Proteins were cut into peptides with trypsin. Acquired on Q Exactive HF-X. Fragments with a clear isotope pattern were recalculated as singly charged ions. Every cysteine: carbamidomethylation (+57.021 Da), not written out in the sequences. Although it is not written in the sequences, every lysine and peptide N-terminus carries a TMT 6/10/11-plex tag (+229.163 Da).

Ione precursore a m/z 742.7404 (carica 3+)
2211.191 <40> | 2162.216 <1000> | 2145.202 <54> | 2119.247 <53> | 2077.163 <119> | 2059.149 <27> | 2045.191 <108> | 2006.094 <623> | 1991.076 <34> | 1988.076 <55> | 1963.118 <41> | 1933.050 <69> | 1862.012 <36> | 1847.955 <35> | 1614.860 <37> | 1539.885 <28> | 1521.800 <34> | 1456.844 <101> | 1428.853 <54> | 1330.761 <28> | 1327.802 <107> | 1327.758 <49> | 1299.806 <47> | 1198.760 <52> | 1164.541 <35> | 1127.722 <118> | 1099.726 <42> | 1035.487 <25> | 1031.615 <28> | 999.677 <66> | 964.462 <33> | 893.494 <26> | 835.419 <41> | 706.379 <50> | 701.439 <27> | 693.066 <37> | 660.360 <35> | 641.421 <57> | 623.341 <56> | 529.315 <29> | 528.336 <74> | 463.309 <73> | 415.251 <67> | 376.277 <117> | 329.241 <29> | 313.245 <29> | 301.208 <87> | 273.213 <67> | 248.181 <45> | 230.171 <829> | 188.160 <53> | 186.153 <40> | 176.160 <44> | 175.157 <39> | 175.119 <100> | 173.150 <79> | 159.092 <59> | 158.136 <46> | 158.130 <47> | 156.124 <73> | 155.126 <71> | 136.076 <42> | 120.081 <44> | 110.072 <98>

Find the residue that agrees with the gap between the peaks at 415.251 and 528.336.
For a gap of 113.085, the match is leucine or isoleucine (L/I), with residue mass 113.084.

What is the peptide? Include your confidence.
- ANLIKEAEEM(+15.99)CSK (very strong, 99%)

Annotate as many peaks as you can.
cleaved tag = 230.171, b6 = 1127.722, y1 = 376.277, b8 = 1327.802, b9 = 1456.844, b1 = 301.208, b3 = 528.336, y2 = 463.309, a1 = 273.213, b2 = 415.251, b4 = 641.421, y3 = 623.341, a9 = 1428.853, b7 = 1198.760, y4-64 = 706.379, a8 = 1299.806, a6 = 1099.726, y5-64 = 835.419, y12-64 = 1862.012, y8-64 = 1164.541, y9-64 = 1521.800, y6-64 = 964.462, b10-64 = 1539.885